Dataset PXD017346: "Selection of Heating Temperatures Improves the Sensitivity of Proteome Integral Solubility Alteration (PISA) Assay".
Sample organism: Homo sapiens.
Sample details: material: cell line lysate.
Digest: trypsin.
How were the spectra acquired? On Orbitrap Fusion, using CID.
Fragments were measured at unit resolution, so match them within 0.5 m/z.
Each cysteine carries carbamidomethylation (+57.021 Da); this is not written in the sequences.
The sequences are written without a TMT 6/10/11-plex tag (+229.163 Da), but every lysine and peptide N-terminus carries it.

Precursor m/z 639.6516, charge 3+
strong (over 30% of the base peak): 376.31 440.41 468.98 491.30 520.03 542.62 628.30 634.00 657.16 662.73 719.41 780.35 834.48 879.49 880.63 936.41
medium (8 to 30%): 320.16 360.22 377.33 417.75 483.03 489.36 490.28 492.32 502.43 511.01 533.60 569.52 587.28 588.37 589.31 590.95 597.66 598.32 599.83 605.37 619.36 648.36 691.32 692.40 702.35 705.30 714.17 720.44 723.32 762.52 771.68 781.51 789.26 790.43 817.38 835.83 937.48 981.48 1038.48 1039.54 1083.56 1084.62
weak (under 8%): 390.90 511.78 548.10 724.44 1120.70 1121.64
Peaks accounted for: 376.31 is y1; 491.30 is y2; 605.37 is y3; 719.41 is y5; 360.22 is y5++; 834.48 is y6; 417.75 is y6++; 981.48 is y7; 1038.48 is y8; 520.03 is y8++; 569.52 is y9++; 723.32 is b5; 780.35 is b6; 390.90 is b6++; 879.49 is b7; 440.41 is b7++; 936.41 is b8; 468.98 is b8++; 1083.56 is b9; 542.62 is b9++; 599.83 is b10++; 628.30 is b11++; 657.16 is b12++; 714.17 is b13++; 771.68 is b14++; 588.37 is y3-NH3; 702.35 is y5-NH3; 817.38 is y6-NH3; 1120.70 is y9-NH3; 590.95 is b10-H2O++; 619.36 is b11-H2O++; 377.33 is y1 iso1; 492.32 is y2 iso1; 720.44 is y5 iso1; 724.44 is b5 iso1; 781.51 is b6 iso1; 880.63 is b7 iso1; 937.48 is b8 iso1; 1039.54 is y8 iso1
Hits:
- GYDSAGVGFDGGNDK [very high, 99%]
Mods: only the fixed ones; Precursor error: +0.6 ppm; Bond coverage: 10 of 14; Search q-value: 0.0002; Observed mass: 1915.933 Da; Stretches of unproven order: G1-A5